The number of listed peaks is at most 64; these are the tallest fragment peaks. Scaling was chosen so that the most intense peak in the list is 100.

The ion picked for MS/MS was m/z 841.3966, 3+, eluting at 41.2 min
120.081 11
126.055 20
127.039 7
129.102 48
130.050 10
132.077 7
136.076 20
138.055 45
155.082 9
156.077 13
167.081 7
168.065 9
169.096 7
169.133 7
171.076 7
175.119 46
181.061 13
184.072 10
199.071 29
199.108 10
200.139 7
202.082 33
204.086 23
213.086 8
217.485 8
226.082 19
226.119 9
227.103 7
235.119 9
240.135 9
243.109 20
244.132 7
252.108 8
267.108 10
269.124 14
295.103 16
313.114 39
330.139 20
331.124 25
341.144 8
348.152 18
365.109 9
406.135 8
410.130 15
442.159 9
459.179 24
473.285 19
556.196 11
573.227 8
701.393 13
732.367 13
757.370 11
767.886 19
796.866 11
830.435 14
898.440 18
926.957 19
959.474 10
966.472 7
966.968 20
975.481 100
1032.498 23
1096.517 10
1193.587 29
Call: (+42.01)-SSNQNPGNFANRPHEEVENIAR
Confidence: 0.99
Formula: C104H160N36O38 | Intensity explained: 61% | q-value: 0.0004
Assignments:
* 975.481 = y17 2+
* 175.119 = y1
* 313.114 = b3-H2O
* 202.082 = int SN
* 199.071 = b2-H2O
* 1193.587 = y10
* 331.124 = b3
* 459.179 = b4
* 1032.498 = y18 2+
* 243.109 = int NQ
* 966.968 = y17-NH3 2+
* 330.139 = int SNQ
* 926.957 = y16 2+
* 473.285 = y4
* 767.886 = y13 2+
* 898.440 = y15 2+
* 269.124 = int NPG
* 830.435 = y7
* 732.367 = y12 2+
* 701.393 = y6
* 120.081 = F immonium
* 556.196 = b5-NH3
* 959.474 = y8
* 130.050 = b1
* 267.108 = int HE
* 184.072 = int SN-H2O
* 1096.517 = y9
* 155.082 = int PG
* 442.159 = b4-NH3
* 235.119 = int PH
* 573.227 = b5
* 966.472 = y17-H2O 2+

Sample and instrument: For digestion, trypsin was used. Spectrometer: Q Exactive HF.